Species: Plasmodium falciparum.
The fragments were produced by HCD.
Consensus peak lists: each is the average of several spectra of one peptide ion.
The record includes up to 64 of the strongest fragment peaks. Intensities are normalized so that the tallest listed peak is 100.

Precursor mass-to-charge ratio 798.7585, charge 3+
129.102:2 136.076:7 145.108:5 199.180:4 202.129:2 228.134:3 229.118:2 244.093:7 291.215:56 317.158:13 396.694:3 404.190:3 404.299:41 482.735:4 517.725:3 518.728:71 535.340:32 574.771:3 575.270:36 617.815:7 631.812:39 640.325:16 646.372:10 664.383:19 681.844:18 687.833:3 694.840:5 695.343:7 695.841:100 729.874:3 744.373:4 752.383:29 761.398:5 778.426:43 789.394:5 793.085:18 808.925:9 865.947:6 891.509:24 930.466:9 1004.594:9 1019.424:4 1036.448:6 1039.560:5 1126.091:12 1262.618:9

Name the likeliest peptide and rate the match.
(+144.10)-GDSMTREDLLQLLNEMLK(+144.10)
Confidence: near certain

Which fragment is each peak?
291.215 is y1; 404.299 is y2; 535.340 is y3; 664.383 is y4; 778.426 is y5; 891.509 is y6; 1004.594 is y7; 1039.560 is y16²⁺; 202.129 is b1; 317.158 is b2; 404.190 is b3; 396.694 is b6²⁺; 1036.448 is b8; 518.728 is b8²⁺; 575.270 is b9²⁺; 1262.618 is b10; 631.812 is b10²⁺; 695.841 is b11²⁺; 752.383 is b12²⁺; 808.925 is b13²⁺; 865.947 is b14²⁺; 930.466 is b15²⁺; 646.372 is y4-H2O; 761.398 is y5-NH3; 1019.424 is b8-NH3; 793.085 is precursor-NH3³⁺; 228.134 is int LN; 229.118 is int DL; 244.093 is int NE; 145.108 is whole tag

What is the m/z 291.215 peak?
m/z 291.215 = y1; the last residue (K), charge 1+.

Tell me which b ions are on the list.
b1, b2, b3, b6, b8, b9, b10, b11, b12, b13, b14 and b15.

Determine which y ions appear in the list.
y1, y2, y3, y4, y5, y6, y7 and y16.